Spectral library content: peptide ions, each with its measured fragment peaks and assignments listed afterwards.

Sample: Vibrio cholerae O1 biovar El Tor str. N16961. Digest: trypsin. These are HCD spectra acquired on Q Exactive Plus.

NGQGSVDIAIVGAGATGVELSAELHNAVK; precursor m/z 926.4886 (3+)
{101.071, 443} Imm-Q
{110.071, 131} Imm-H
{112.050, 137}
{120.080, 393}
{129.101, 448} y_1-18
{136.075, 376}
{147.112, 144} y_1
{152.056, 145}
{159.091, 109}
{172.071, 262} b_2
{175.118, 228}
{186.086, 115} internal GQ
{187.107, 97} internal SV
{201.122, 102} internal LS
{229.117, 261} internal DI
{266.074, 124}
{270.088, 115}
{283.101, 366} b_3-17
{300.128, 431} b_3
{427.161, 103} b_5-17
{431.259, 101} y_4
{508.217, 234}
{512.306, 139}
{525.242, 143} b_6-18
{566.290, 127}
{568.318, 313} y_5
{641.255, 98} b_7-17
{656.348, 100}
{667.336, 232}
{681.402, 256} y_6
{753.366, 111}
{754.330, 125} b_8-17
{771.357, 103} b_8
{789.394, 98}
{798.418, 135} y_16^2
{802.374, 130}
{803.394, 107}
{824.393, 134} b_9-18
{825.372, 123} b_9-17
{833.947, 108} y_17^2
{862.440, 216} y_18^2
{881.479, 299} y_8
{904.434, 461}
{909.433, 311}
{911.981, 361} y_19^2
{955.482, 296} b_10
{968.514, 1000} y_9
{987.453, 284}
{1004.540, 250}
{1081.597, 460} y_10
{1100.015, 123}
{1118.591, 131}
{1167.618, 106} y_24^2
{1210.637, 740} y_11
{1239.644, 116} b_14
{1309.699, 281} y_12
{1366.708, 520} y_13
{1467.750, 393}
{1468.775, 133}
{1595.817, 323} y_16
{1723.896, 487} y_18
{1724.874, 361}
{1725.855, 96}
{1822.938, 115} y_19
Confidence: almost certain